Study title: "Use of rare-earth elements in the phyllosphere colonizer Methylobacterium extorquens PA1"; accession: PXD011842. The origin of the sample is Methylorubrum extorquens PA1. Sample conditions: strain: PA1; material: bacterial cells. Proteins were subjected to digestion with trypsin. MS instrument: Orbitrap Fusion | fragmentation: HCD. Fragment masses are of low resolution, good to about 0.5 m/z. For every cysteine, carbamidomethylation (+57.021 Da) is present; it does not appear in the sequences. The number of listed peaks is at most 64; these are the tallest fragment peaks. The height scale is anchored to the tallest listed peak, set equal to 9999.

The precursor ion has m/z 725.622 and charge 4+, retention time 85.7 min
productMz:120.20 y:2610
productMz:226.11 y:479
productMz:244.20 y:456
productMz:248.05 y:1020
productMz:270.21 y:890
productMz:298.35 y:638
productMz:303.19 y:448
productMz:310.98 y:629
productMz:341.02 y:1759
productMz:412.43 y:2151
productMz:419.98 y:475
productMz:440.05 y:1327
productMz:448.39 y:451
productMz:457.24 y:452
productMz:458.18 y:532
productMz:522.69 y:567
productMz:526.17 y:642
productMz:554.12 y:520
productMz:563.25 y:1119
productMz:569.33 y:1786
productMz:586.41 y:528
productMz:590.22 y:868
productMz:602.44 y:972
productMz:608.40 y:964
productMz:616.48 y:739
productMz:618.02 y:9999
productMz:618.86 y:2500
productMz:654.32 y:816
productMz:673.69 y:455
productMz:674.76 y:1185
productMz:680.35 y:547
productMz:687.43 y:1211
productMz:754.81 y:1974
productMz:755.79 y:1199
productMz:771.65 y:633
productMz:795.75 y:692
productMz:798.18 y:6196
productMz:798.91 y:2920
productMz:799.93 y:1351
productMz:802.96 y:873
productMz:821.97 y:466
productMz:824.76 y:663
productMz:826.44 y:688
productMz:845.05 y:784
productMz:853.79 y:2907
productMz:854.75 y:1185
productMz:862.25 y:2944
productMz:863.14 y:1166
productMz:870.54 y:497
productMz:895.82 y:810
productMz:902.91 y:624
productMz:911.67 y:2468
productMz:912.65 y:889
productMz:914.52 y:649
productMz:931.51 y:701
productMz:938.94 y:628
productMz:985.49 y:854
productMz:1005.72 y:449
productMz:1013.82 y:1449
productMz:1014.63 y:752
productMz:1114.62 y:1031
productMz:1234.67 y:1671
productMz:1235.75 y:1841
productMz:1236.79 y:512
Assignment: ENDVLTTTGFVQSCIPEALHAALEKR, 99%
Modifications: only the fixed ones | Calculated mass: 2898.4546 Da | Share of listed intensity explained: 51% | Bonds covered: 13 of 25 | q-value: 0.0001 | Observed mass: 2898.459 Da
Peak identities:
618.02 → y11(2+)
798.18 → y14(2+)
862.25 → y15(2+)
120.20 → immonium F
911.67 → y16(2+)
754.81 → y13(2+)
569.33 → y10(2+) or y15-18(3+)
341.02 → b3-18
1234.67 → y11 or b23(2+)
1013.82 → y18(2+)
440.05 → b4-18
687.43 → y6
1114.62 → y20(2+)
985.49 → y17(2+)
654.32 → b6-18
616.48 → y5
931.51 → b9
914.52 → b9-17
458.18 → b4
226.11 → b2-18
244.20 → b2
303.19 → y2